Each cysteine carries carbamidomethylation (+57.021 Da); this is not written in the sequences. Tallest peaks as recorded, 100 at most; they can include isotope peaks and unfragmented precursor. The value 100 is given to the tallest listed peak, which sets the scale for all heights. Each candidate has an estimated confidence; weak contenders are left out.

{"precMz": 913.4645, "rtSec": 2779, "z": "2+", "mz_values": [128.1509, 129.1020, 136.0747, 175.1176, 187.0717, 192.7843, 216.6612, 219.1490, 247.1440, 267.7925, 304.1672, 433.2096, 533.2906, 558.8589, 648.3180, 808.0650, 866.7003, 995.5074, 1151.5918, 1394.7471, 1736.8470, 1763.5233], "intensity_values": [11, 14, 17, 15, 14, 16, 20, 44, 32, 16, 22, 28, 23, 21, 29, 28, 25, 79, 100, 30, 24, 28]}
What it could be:
1. FVGEIEGVSFIDASVEK, probable
Modified residues: none; Calculated mass: 1824.9145 Da; Precursor error: -0.1 ppm; Intensity explained: 60%; Bond coverage: 7 of 16; Order not shown by the fragments: F1-V2, I5-E6, G7-V8, S9-I11, A13-K17
Fragment assignments:
- y1-H2O, 129.1020
- int. GE, 187.0717
- a2, 219.1490
- b2, 247.1440
- b3, 304.1672
- b4, 433.2096
- y5, 533.2906
- y6, 648.3180
- y9, 995.5074
- y11, 1151.5918

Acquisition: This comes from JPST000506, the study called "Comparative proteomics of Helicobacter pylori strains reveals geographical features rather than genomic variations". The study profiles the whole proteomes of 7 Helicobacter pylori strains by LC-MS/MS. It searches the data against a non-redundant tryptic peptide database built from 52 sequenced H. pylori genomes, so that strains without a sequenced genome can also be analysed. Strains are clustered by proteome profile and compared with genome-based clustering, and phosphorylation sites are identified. Experimental condition: organism: Helicobacter pylori. The protease used was trypsin.